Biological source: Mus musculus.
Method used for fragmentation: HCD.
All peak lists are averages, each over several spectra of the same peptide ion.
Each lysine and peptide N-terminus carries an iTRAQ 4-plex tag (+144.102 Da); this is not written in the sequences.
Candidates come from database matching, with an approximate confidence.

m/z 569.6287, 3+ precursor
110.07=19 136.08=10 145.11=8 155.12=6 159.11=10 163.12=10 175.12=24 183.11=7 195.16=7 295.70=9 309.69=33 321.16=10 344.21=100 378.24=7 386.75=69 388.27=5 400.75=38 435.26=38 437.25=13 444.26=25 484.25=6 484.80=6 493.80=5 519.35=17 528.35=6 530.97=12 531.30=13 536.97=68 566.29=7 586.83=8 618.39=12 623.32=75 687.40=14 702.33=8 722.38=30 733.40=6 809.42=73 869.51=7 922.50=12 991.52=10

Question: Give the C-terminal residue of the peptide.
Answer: Arginine, written R.

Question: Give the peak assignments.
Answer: 175.12 [y1 +R] | 437.25 [y3 +VY] | 566.29 [y4 +E] | 623.32 [y5 +G] | 722.38 [y6 +V] | 809.42 [y7 +S] | 922.50 [y8 +I] | 618.39 [b3 +KSN] | 309.69 [b3²⁺] | 321.16 [y2-NH3] | 991.52 [y9-H3PO4] | 687.40 [b4-H3PO4] | 344.21 [b4-H3PO4²⁺] | 400.75 [b5-H3PO4²⁺] | 444.26 [b6-H3PO4²⁺] | 484.25 [b6-H2O²⁺] | 493.80 [b7-H3PO4²⁺] | 586.83 [b9-H3PO4²⁺] | 536.97 [precursor-H3PO4³⁺] | 136.08 [immonium Y] | 145.11 [cleaved tag]

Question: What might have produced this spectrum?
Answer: KSNS(ph)ISVGEVYR
Estimated confidence: confident
Not ruled out: n/a